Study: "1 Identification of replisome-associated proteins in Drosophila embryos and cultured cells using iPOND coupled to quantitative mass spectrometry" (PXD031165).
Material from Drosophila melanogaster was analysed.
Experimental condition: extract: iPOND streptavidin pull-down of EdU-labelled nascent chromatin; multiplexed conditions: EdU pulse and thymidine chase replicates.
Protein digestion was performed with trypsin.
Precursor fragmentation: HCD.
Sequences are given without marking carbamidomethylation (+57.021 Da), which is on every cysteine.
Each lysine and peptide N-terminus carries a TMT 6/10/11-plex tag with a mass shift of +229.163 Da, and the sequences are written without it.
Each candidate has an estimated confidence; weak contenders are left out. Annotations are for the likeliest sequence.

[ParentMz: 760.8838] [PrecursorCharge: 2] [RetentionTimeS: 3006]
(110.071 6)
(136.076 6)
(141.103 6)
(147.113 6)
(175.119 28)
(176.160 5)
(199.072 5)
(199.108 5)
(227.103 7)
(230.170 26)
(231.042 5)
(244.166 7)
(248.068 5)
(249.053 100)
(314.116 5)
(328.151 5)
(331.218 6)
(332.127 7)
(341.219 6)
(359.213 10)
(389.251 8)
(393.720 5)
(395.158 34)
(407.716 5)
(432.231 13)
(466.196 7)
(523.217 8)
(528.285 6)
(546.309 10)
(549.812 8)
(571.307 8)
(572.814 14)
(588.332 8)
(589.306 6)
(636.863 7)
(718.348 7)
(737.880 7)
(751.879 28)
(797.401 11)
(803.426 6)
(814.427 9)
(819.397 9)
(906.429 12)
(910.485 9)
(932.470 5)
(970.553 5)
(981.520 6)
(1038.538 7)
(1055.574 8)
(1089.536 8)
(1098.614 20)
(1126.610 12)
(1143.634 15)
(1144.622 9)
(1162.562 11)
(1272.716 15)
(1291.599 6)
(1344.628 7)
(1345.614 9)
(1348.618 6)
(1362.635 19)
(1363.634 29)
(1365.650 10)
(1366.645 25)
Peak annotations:
  175.119 y1 +R
  389.251 y3 +TL
  803.426 y7
  932.470 y8 +E
  1162.562 y10 +TE
  359.213 b1 +E
  589.306 b3 +TE
  718.348 b4 +E
  819.397 b5 +T
  906.429 b6 +S
  331.218 a1
  751.879 precursor-H2O^2
  230.170 whole tag
Candidate: ETEETSPETLR (prob. 99%)
Mods: only the fixed ones
Error: -2.5 ppm
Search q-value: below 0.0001
Observed mass: 1519.753 Da
Order taken from the database: T2-E3, P7-E8, T9-L10